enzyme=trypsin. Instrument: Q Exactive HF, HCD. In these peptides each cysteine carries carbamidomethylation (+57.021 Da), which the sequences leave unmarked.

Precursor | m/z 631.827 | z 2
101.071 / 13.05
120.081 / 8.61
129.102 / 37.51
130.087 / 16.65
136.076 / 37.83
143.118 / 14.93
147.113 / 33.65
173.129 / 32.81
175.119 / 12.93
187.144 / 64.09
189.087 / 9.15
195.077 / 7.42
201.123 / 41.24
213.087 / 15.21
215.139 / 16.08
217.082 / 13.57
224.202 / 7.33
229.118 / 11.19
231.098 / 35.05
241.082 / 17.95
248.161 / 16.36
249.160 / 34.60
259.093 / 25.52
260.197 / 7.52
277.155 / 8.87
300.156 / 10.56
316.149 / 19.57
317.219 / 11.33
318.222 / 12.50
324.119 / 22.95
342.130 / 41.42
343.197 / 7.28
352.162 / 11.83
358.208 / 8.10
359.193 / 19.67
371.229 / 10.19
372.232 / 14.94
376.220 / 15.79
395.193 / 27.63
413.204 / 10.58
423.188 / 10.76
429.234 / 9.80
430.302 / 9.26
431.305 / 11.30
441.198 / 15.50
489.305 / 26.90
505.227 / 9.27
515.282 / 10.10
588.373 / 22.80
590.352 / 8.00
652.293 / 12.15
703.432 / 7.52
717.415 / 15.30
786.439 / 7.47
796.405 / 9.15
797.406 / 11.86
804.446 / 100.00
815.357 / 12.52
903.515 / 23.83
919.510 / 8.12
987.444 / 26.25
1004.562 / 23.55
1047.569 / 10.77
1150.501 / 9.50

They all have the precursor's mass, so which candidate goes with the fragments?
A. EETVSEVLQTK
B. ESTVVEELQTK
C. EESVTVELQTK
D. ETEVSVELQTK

Choose A, EETVSEVLQTK. Matched fragment ions of the b and y series: 10 for A, 5 for B, 7 for C and 8 for D.

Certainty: near certain, 99%
Marked peaks: 147.113 is y1; 248.161 is y2; 376.220 is y3; 489.305 is y4; 588.373 is y5; 717.415 is y6; 804.446 is y7; 903.515 is y8; 1004.562 is y9; 259.093 is b2; 129.102 is y1-H2O; 130.087 is y1-NH3; 358.208 is y3-H2O; 359.193 is y3-NH3; 786.439 is y7-H2O; 241.082 is b2-H2O; 342.130 is b3-H2O; 441.198 is b4-H2O; 231.098 is a2; 316.149 is internal VSE; 429.234 is internal SEVL; 101.071 is Imm-Q
Apparently also in the isolation window: TIQSEISDLKK/2 at m/z 631.35, with 215.139 is b2; 343.197 is b3; 590.352 is y5; 703.432 is y6; 919.510 is y8; 1047.569 is y9